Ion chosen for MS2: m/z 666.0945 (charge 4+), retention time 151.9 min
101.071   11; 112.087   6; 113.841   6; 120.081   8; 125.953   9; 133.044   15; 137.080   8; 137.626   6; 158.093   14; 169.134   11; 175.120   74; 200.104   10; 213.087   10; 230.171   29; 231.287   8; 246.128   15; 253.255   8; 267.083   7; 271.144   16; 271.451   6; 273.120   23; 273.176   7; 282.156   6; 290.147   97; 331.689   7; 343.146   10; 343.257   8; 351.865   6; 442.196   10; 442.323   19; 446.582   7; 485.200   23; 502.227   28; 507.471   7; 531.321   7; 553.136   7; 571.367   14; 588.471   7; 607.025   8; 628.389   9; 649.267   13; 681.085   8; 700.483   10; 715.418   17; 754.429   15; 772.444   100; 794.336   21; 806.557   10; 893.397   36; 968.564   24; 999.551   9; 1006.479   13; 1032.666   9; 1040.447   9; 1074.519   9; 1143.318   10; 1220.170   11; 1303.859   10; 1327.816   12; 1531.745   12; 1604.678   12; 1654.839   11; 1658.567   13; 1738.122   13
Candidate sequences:
#1 [+229.1629]-LVEGSGPVC[+57.0215]LSAQQLVEYPDDR, probable
Mods: a TMT 6/10/11-plex tag on the N-terminus and carbamidomethylation on C9 | Molecular formula: C112[13C]4H186N29[15N]O39S | Error: +6.4 ppm | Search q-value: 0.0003 | Protein: Nucleophosmin 1 (MGAL_10B087379, A0A8B6CK33) | Location: 108-129 | Neutral mass: 2660.349 Da | Residues whose order the peaks leave open: P7-V8, C9-Q14, E17-Y18, P19-D20
Peak assignments: 101.07 -> imm. Q, 112.09 -> imm. R-17, 133.04 -> imm. C(cam), 158.09 -> y1-17, 175.12 -> y1, 200.10 -> internal AQ, 213.09 -> internal PD, 230.17 -> intact tag, 273.12 -> y2-17, 290.15 -> y2, 343.26 -> b1, 442.32 -> b2, 485.20 -> y4-17, 502.23 -> y4, 571.37 -> b3, 628.39 -> b4, 715.42 -> b5, 754.43 -> b6-18, 772.44 -> b6, 794.34 -> y6, 893.40 -> y7, 968.56 -> b8, 1006.48 -> y8

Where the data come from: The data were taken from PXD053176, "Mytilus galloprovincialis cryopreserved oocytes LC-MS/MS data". Organism(s): Mytilus galloprovincialis. The sample: material: oocytes; multiplexed conditions: seawater control, DMSO 1.5 M, ethylene glycol 1.5 M, each cryoprotectant with flash freezing or monitored slow freezing; fraction: 3. For digestion, trypsin was used. MS/MS acquired on LTQ Orbitrap Elite.